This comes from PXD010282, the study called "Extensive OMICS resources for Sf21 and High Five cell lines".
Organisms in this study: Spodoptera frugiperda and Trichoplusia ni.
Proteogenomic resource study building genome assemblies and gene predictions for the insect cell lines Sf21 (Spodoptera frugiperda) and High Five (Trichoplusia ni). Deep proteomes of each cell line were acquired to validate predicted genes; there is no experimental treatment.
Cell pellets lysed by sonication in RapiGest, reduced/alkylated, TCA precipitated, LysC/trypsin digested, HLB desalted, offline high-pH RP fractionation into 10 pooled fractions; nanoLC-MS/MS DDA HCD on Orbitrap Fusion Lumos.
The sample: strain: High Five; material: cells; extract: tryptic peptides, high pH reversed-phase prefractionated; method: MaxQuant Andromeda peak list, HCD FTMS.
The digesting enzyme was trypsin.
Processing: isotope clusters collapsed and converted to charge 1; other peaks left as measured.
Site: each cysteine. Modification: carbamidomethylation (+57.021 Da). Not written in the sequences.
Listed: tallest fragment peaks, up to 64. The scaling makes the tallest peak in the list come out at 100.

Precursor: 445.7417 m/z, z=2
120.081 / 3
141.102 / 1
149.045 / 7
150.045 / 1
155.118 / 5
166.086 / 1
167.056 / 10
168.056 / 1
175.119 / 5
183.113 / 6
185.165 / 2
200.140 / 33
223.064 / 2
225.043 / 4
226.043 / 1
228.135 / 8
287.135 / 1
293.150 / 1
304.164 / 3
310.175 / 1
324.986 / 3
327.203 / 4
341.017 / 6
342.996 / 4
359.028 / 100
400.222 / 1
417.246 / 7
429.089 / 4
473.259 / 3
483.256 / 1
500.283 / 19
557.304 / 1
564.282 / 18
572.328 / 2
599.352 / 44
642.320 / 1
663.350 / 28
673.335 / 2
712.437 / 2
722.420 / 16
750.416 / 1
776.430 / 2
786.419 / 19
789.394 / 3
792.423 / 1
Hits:
#1 NLVM(+15.99)LER | very high, 99%
Mods: oxidation on M4
Chemical formula: C37H67N11O12S
Mass error: -0.3 ppm
Intensity explained: 45%
Cleavages seen: 6 of 6
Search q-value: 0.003
From protein: Plasminogen activator inhibitor 1 RNA-binding protein-like (LOC113508773, A0A7E5X365)
Location: 286-292
Taxon: Trichoplusia ni
Neutral mass: 889.469 Da
Order taken from the database: none
Peak assignments: 175.119 y1; 200.140 a2; 228.135 b2; 287.135 y2-17; 304.164 y2; 310.175 b3-17; 327.203 b3; 400.222 y3-17; 417.246 y3; 500.283 y4-64; 564.282 y4; 599.352 y5-64; 663.350 y5; 712.437 y6-64; 776.430 y6